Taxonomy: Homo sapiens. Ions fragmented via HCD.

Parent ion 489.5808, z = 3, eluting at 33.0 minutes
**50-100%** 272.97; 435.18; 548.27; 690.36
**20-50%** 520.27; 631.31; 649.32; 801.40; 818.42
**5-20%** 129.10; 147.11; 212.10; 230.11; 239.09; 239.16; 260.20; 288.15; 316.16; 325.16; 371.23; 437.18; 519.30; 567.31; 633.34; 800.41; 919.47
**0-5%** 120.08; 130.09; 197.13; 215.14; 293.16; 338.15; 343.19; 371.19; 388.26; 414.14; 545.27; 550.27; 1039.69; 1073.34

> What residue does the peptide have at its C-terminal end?
Lysine (K)

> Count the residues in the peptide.
The peptide has 12 residues.

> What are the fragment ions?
[(129.10, "y_1-H2O"), (130.09, "y_1-NH3"), (147.11, "y_1"), (197.13, "int(IT-H2O)"), (212.10, "int(TQ-H2O)"), (215.14, "int(IT)"), (230.11, "int(TQ)"), (260.20, "y_2"), (288.15, "b_2"), (316.16, "b_5-H2O²⁺"), (325.16, "b_5²⁺"), (371.19, "b_3-CH4SO"), (371.23, "y_3-NH3"), (388.26, "y_3"), (435.18, "b_3"), (519.30, "y_4"), (520.27, "a_4"), (548.27, "b_4"), (631.31, "b_5-H2O"), (633.34, "y_5"), (649.32, "b_5"), (690.36, "y_6"), (801.40, "y_7-NH3"), (818.42, "y_7"), (919.47, "y_8")]

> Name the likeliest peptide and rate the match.
RMM[+15.9949]ITQGNMQLK
Confidence: strong
Could also be: RM[+15.9949]MITQGNMQLK, very weak
The fragments leave the site open.

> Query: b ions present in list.
b2, b3, b4 and b5.

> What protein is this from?
LYR motif-containing protein 2 (LYRM2, Q9NU23), residues 66 to 77.